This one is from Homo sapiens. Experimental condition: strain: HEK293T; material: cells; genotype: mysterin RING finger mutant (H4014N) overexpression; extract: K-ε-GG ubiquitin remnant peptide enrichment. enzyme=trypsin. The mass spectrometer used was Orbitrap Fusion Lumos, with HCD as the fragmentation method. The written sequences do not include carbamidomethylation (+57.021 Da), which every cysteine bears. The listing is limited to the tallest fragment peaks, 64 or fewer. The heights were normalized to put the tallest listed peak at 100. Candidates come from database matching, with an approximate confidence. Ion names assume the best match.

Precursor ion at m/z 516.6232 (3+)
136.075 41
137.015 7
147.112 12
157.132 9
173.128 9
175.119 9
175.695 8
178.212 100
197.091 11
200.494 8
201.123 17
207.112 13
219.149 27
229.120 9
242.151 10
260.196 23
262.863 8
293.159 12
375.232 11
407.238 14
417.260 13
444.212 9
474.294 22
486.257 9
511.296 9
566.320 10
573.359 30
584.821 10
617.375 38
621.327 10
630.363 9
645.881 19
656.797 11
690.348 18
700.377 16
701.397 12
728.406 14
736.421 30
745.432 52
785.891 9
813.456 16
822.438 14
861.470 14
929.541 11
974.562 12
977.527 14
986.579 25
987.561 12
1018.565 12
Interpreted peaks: 175.119 -> y1 +R, 417.260 -> y2 +K(+114.04), 617.375 -> y4 +SL, 745.432 -> y5 +Q, 929.541 -> y7 +AI, 986.579 -> y8 +G, 690.348 -> b7, 728.406 -> y5-NH3, 219.149 -> a2, 242.151 -> int IGA
Rank 1: VFSDIGAIQSLK(+114.04)R
Estimated confidence: 99%
Chemical formula: C68H114N20O21
Matched intensity: 26%
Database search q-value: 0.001
Protein: NAD(+) hydrolase SARM1 (SARM1, Q6SZW1)
Protein positions: 364-376
Organism: Homo sapiens
Neutral mass: 1546.848 Da
Residues whose order the peaks leave open: V1-I5, S10-L11